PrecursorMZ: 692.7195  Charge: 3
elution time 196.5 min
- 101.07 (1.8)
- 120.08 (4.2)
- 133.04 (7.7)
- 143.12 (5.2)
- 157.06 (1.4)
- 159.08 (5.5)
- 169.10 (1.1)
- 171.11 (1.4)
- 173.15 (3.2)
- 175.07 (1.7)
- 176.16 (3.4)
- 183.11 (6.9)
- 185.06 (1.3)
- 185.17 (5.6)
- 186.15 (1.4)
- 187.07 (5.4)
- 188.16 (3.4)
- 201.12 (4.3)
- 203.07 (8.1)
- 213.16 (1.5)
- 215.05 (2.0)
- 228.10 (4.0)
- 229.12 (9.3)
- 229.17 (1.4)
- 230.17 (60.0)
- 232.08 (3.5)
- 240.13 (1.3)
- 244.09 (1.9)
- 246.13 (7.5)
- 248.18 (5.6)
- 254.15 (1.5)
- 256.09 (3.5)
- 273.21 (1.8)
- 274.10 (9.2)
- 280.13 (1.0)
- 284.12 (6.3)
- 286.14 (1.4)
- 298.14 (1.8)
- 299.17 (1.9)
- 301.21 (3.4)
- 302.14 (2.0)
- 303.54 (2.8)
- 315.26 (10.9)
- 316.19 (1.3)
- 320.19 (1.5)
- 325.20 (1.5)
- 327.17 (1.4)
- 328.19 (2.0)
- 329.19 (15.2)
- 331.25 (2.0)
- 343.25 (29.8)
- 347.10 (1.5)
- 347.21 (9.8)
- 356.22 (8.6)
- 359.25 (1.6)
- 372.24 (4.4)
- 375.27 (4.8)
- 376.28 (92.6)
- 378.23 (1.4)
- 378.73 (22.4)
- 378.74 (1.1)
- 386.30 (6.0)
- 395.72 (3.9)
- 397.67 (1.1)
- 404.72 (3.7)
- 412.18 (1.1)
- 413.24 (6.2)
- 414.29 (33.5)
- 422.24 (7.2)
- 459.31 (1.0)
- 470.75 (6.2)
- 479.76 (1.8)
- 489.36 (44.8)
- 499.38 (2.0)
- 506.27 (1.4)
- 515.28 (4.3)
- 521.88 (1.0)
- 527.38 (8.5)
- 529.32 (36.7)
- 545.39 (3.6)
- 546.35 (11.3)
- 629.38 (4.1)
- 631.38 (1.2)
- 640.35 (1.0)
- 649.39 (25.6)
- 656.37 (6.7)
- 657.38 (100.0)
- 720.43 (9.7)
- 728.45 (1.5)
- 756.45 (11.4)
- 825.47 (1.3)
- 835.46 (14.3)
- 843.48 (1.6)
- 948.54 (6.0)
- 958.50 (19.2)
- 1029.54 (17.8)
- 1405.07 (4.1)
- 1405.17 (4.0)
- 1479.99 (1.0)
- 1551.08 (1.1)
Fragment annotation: y1 376.28, y2 489.36, y3 649.39, y3++ 325.20, y4 720.43, y5 835.46, y6 948.54, b1 343.25, b2 414.29, b3 529.32, b4 657.38, b5 756.45, b6 843.48, b7 958.50, b8 1029.54, y1-NH3 359.25, y3-H2O 631.38, b4-NH3 640.35, b6-H2O 825.47, a1 315.26, a2 386.30, a4 629.38, a5 728.45, internal AV-CO 143.12, internal AD-CO 159.08, internal AV 171.11, internal SD-CO 175.07, internal SD-H2O 185.06, internal VL-CO 185.17, internal AD 187.07, internal LD-CO 201.12, internal SD 203.07, internal VL 213.16, internal LD 229.12, internal AC(cam) 232.08, internal DQ 244.09, internal SDA-H2O 256.09, internal SDA 274.10, internal VSD-H2O 284.12, internal DAV 286.14, internal VSD 302.14, internal VLD 328.19, internal DAC(cam) 347.10, imm. Q 101.07, imm. C(cam) 133.04, cleaved tag 230.17
Rank 1: (tmt)-LADQVSDAVLDAC(cam)LK(tmt)
Posterior probability: 99%
Cleavages seen: 14 of 14 | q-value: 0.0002 | Neutral mass: 2075.137 Da

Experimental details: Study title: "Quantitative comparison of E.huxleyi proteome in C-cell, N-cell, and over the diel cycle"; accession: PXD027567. Sample source (organism): Emiliania huxleyi. Protein digestion was performed with trypsin. Which instrument and fragmentation? Q Exactive HF and HCD.